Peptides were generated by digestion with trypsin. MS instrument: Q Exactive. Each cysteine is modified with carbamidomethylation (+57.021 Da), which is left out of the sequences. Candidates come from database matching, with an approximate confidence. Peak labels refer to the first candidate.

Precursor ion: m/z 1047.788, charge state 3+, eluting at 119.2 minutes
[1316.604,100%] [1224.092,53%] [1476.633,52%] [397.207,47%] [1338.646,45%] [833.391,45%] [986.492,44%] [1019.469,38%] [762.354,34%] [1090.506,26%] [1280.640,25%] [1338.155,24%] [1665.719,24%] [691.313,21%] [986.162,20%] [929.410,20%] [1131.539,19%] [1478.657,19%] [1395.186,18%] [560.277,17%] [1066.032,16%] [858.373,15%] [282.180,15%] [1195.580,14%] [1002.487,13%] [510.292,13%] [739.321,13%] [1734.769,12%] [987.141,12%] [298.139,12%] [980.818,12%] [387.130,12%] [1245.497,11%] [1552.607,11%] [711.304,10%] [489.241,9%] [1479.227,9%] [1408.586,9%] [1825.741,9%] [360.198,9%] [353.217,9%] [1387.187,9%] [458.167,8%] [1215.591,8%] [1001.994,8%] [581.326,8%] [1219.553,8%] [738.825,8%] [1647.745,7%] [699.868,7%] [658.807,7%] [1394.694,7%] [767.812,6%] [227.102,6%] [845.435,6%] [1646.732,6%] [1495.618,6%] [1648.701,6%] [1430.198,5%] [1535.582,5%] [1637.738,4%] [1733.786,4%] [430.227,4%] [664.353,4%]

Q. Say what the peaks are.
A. 360.20 is y3 +ANR; 489.24 is y4 +E; 560.28 is y5 +A; 691.31 is y6 +M; 762.35 is y7 +A; 833.39 is y8 +A; 1019.47 is y9 +W; 1090.51 is y10 +A; 1219.55 is y11 +E; 1316.60 is y12 +P; 658.81 is y12(2+); 1476.63 is y13 +C; 738.83 is y13(2+); 1646.73 is y15 +GI; 1733.79 is y16 +S; 711.30 is b6; 858.37 is b7 +F; 929.41 is b8 +A; 1408.59 is b12; 1495.62 is b13 +S; 1665.72 is b15 +GI; 1825.74 is b16 +C; 767.81 is b14-H2O(2+); 1648.70 is b15-NH3; 227.10 is PE internal; 298.14 is PEA internal; 387.13 is CPE internal; 458.17 is CPEA internal; 739.32 is y13(2+) M+1; 1647.75 is y15 M+1

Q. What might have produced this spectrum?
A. TDHTQQFASDNYSGICPEAWAAMAEANR
Certainty: confident

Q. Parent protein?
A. Low specificity L-threonine aldolase (ltaE, Q9HTF1), residues 2 to 29.